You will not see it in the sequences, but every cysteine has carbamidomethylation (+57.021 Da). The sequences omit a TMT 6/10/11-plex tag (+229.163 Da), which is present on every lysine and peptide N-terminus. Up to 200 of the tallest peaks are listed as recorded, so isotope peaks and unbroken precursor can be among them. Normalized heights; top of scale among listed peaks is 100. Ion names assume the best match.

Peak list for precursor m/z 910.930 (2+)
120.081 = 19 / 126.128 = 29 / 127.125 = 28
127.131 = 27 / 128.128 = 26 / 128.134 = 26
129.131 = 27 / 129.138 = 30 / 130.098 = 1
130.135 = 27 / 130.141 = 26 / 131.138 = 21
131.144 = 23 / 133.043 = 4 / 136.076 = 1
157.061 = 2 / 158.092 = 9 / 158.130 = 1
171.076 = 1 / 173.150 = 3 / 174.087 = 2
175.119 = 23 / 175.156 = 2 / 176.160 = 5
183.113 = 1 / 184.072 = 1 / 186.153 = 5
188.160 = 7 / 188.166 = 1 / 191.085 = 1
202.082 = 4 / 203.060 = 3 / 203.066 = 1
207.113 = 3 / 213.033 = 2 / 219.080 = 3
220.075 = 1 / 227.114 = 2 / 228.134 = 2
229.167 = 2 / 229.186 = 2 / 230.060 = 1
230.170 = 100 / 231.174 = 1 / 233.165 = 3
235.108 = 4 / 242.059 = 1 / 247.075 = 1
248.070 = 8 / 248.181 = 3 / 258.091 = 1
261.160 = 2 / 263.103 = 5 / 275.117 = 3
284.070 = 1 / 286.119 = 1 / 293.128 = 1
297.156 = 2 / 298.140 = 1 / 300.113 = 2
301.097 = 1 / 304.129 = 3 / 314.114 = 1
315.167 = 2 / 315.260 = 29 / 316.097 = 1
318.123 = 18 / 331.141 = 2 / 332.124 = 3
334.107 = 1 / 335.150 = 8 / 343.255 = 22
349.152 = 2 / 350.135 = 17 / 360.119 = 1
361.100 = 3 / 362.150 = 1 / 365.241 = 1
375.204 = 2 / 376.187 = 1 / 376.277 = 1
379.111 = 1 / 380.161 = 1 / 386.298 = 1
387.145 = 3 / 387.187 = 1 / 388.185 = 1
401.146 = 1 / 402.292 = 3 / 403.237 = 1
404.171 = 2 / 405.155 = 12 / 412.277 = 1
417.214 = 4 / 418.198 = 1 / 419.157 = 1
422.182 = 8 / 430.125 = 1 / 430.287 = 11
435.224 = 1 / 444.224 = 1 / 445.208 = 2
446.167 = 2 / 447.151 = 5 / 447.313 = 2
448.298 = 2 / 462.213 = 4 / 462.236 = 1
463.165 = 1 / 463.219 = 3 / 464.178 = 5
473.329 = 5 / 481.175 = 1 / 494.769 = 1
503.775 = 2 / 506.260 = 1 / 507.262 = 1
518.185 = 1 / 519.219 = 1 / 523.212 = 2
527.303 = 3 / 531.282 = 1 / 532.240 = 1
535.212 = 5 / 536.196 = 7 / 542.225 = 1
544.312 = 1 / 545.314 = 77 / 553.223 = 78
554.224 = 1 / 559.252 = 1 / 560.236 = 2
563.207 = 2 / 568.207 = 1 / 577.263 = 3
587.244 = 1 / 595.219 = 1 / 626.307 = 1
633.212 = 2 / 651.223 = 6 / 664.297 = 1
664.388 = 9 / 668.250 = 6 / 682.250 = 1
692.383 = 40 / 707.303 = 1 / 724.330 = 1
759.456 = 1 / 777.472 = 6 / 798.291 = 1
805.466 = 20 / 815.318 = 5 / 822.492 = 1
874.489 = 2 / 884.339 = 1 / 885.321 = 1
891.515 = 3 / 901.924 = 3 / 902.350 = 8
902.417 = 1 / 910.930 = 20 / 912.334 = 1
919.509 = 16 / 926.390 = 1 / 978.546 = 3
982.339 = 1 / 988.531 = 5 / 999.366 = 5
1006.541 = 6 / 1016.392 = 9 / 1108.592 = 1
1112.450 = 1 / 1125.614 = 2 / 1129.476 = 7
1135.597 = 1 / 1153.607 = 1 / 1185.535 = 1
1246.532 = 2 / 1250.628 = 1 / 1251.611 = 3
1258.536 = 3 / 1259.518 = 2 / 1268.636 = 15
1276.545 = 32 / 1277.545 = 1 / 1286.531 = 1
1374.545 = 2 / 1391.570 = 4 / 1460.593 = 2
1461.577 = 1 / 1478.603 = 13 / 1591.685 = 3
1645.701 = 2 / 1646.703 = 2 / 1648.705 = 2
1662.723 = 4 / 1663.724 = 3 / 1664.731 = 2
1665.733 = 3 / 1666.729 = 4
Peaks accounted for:
175.119 → y1+
335.150 → y2+
422.182 → y3+
553.223 → y4+
668.250 → y5+
815.318 → y6+
902.350 → y7+
1016.392 → y8+
1129.476 → y9+
1276.545 → y10+
1391.570 → y11+
1478.603 → y12+
343.255 → b1+
430.287 → b2+
545.314 → b3+
692.383 → b4+
805.466 → b5+
919.509 → b6+
1006.541 → b7+
1153.607 → b8+
1268.636 → b9+
158.092 → y1-NH3+
318.123 → y2-NH3+
404.171 → y3-H2O+
405.155 → y3-NH3+
535.212 → y4-H2O+
536.196 → y4-NH3+
651.223 → y5-NH3+
798.291 → y6-NH3+
884.339 → y7-H2O+
885.321 → y7-NH3+
999.366 → y8-NH3+
1112.450 → y9-NH3+
1258.536 → y10-H2O+
1259.518 → y10-NH3+
1374.545 → y11-NH3+
1460.593 → y12-H2O+
1461.577 → y12-NH3+
412.277 → b2-H2O+
527.303 → b3-H2O+
988.531 → b7-H2O+
1135.597 → b8-H2O+
1250.628 → b9-H2O+
1251.611 → b9-NH3+
315.260 → a1+
402.292 → a2+
664.388 → a4+
777.472 → a5+
891.515 → a6+
978.546 → a7+
1125.614 → a8+
901.924 → precursor-H2O++
910.930 → precursor++
174.087 → internal-NS-CO
184.072 → internal-NS-H2O
191.085 → internal-MS-CO
202.082 → internal-NS
203.066 → internal-SD
207.113 → internal-SF-CO
219.080 → internal-MS
220.075 → internal-SC-CO
228.134 → internal-LN
230.060 → internal-SC-H2O
233.165 → internal-FL-CO
235.108 → internal-SF
247.075 → internal-DM
248.070 → internal-SC
261.160 → internal-FL
263.103 → internal-DF
297.156 → internal-LNS-H2O
315.167 → internal-LNS
316.097 → internal-DMS-H2O
331.141 → internal-NSF-H2O
332.124 → internal-SDF-H2O
334.107 → internal-DMS
349.152 → internal-NSF
350.135 → internal-SDF
361.100 → internal-MSC-H2O
375.204 → internal-FLN
376.187 → internal-DFL
379.111 → internal-MSC
462.236 → internal-FLNS
463.219 → internal-SDFL
464.178 → internal-NSFD
481.175 → internal-SFDM
120.081 → imm. F
133.043 → imm. C(cam)
230.170 → tag ion
126.128 → reporter ion
127.125 → reporter ion
127.131 → reporter ion
128.128 → reporter ion
128.134 → reporter ion
129.131 → reporter ion
129.138 → reporter ion
130.135 → reporter ion
130.141 → reporter ion
131.138 → reporter ion
131.144 → reporter ion
231.174 → tag ion isotope
554.224 → y4+ isotope
1277.545 → y10+ isotope
Suggested sequence: ISDFLNSFDMSCR [99%]
PTMs: only the fixed ones | Monoisotopic mass: 1819.8436 Da | Bond coverage: 12 of 12 | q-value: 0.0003 | Protein match: Protein BRICK1 (Brk1, A6IBT1) | Taxon: Rattus norvegicus | Residues the ladder does not order: none

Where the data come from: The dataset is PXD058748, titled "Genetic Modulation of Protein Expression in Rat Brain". Sample: Rattus norvegicus. Sample conditions: material: whole brain. Proteins were cut into peptides with trypsin. Data were collected with HCD fragmentation on Orbitrap Fusion.